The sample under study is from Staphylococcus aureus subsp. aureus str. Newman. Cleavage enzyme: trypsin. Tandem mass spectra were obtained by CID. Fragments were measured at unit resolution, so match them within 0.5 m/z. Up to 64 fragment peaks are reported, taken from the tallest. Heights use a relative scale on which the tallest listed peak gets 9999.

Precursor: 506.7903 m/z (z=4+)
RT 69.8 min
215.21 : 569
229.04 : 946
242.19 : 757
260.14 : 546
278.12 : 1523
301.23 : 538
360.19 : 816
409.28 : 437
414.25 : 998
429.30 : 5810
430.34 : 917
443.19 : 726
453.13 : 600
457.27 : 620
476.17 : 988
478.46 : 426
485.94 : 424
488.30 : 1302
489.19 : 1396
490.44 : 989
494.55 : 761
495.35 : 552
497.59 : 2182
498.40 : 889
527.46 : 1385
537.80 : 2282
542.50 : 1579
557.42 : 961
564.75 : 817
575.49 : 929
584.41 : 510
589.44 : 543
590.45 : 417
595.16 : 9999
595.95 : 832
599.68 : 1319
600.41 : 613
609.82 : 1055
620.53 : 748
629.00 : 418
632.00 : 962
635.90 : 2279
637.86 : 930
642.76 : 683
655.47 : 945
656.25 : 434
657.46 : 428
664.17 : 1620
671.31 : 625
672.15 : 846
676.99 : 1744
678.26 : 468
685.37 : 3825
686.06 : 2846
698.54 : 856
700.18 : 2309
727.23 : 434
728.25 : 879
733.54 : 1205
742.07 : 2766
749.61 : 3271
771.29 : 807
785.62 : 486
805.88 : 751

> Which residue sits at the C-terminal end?
K = lysine.

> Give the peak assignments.
y3 = 301.23; y4 = 414.25; y5 = 527.46; y14^2 = 771.29; y16^3 = 595.16; b2 = 242.19; b8^2 = 457.27; b11^3 = 429.30; b12^2 = 700.18; b13^2 = 749.61

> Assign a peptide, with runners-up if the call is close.
- KLQLEDVSENKNVIIPGK | almost certain

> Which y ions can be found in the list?
y3, y4, y5, y14 and y16.